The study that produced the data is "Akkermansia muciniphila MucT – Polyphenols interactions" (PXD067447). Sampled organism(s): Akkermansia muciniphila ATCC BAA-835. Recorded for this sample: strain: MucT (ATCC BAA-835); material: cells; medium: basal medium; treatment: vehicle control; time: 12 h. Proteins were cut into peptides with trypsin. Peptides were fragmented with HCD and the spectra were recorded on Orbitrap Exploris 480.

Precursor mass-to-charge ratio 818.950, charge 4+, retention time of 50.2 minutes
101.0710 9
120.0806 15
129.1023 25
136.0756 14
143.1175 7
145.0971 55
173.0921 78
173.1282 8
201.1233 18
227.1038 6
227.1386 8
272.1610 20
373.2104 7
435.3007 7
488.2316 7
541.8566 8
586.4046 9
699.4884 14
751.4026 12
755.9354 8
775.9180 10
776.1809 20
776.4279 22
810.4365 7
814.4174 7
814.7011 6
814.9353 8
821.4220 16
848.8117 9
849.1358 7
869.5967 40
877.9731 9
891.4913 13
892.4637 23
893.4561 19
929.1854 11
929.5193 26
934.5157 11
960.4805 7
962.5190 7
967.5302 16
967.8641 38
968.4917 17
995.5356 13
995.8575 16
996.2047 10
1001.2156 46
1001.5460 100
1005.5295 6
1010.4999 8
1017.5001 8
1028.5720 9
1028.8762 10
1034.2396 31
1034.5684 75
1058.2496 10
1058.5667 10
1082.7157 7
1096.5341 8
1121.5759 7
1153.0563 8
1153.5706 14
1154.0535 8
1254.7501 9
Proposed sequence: TAVTDIEMFRKLLDEGQAGDNVGLLLRGLK [90%]
Modified residues: none; Molecular formula: C143H242N40O45S; Theoretical neutral mass: 3271.7598 Da; Taxon: Akkermansia muciniphila; Measured neutral mass: 3271.771 Da; Residues whose order the peaks leave open: T1-A2, E7-L12, D14-E15, G16-A18, G19-D20, G23-L24, L26-K30
Identified fragments:
586.4046 → y_5
699.4884 → y_6
869.5967 → y_8
435.3007 → y_8²⁺
1082.7157 → y_10
541.8566 → y_10²⁺
1254.7501 → y_12
755.9354 → y_15²⁺
877.9731 → y_17²⁺
934.5157 → y_18²⁺
891.4913 → y_24³⁺
929.1854 → y_25³⁺
967.5302 → y_26³⁺
1001.2156 → y_27³⁺
1034.2396 → y_28³⁺
173.0921 → b_2
272.1610 → b_3
373.2104 → b_4
488.2316 → b_5
1153.0563 → b_21²⁺
129.1023 → y_1-H2O
751.4026 → b_13-NH3²⁺
145.0971 → a_2
814.7011 → precursor-NH3⁴⁺
173.1282 → internal-VT-CO
201.1233 → internal-VT
101.0710 → imm Q
120.0806 → imm F
929.5193 → y_25³⁺ M+1
967.8641 → y_26³⁺ M+1
1001.5460 → y_27³⁺ M+1
1034.5684 → y_28³⁺ M+1